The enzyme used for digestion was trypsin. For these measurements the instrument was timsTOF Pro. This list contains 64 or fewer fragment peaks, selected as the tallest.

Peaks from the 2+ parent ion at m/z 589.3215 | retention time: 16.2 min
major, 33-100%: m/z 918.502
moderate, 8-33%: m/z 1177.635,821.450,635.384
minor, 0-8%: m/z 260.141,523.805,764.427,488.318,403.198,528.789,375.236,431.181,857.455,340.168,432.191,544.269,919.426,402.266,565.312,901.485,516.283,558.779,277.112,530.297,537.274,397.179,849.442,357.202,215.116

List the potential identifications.
* MKPGEFISLR | near certain

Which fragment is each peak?
260.141 = b2; 340.168 = b3-NH3; 357.202 = b3; 375.236 = y3; 488.318 = y4; 523.805 = y9(2+); 635.384 = y5; 764.427 = y6; 821.450 = y7; 901.485 = y8-NH3; 918.502 = y8; 1177.635 = prec

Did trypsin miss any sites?
It has none.

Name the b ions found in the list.
b2 and b3.